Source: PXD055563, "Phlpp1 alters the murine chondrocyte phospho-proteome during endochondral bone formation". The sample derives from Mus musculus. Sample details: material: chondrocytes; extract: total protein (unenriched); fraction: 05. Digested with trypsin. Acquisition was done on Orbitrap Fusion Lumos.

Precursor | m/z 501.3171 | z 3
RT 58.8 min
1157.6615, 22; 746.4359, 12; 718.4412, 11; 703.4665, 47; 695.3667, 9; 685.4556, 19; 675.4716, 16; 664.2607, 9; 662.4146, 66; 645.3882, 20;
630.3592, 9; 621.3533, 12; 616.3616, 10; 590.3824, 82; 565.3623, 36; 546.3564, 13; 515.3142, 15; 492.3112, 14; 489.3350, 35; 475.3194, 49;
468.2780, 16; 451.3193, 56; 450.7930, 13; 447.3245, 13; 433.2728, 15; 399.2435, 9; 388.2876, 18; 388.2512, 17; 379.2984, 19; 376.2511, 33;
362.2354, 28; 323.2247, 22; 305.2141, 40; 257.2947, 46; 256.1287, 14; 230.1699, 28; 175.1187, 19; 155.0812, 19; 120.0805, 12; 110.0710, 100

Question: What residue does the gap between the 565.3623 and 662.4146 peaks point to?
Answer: A difference of 97.0523 is observed; it matches proline (P), residue mass 97.0528.

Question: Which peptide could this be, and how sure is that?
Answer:
* [TMTpro]-AITLHPNK[TMTpro] [0.99]

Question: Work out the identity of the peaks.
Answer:
H immonium 110.0710
b3 590.3824
y3 662.4146
y1 451.3193
b4 703.4665
cleaved tag 305.2141
y2 565.3623
b2 489.3350
b1 376.2511
y3-NH3 645.3882
b4-H2O 685.4556
a4 675.4716